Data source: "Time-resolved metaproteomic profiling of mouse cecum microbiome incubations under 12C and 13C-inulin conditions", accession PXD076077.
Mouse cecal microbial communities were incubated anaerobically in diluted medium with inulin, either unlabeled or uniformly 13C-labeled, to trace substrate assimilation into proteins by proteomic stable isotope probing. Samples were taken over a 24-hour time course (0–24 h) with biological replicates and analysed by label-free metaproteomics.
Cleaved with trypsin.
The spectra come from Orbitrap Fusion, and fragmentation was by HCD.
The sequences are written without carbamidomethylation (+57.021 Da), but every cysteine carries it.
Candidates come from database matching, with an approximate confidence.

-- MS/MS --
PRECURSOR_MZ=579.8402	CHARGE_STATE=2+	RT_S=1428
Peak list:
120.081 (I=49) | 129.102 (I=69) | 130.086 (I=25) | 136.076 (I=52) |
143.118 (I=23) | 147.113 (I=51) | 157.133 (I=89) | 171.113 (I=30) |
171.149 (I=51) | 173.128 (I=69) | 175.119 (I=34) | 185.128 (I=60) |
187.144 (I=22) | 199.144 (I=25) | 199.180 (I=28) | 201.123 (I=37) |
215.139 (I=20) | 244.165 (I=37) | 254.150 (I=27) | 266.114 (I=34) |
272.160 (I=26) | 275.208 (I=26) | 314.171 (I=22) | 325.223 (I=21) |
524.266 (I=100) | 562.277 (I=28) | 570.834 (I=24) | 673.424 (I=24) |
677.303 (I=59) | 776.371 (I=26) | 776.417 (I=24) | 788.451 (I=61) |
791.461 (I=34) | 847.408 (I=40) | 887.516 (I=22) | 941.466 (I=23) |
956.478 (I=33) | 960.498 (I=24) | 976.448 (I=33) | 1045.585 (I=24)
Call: LGTVDLDAVKK
Certainty: confident
Modifications: none
Chemical formula: C51H91N13O17
Error: +0.2 ppm
Intensity explained: 31%
Bond coverage: 7 of 10
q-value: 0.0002
Precursor neutral mass: 1157.666 Da
Order not shown by the fragments: L6-V9
Fragment assignments:
ion	m/z
y1-H2O	129.102
y1-NH3	130.086
a2	143.118
y1	147.113
b2	171.113
a3	244.165
b3-H2O	254.150
b3	272.160
y2	275.208
prec-H2O(2+)	570.834
y6	673.424
y7	788.451
y8	887.516
y10	1045.585
Likely co-fragmented peptide: ALEAVDACVGR/2 at m/z 580.79, with y1 175.119, b2 185.128, b3 314.171, y5 562.277, y6 677.303, y7 776.371, y8 847.408, y9 976.448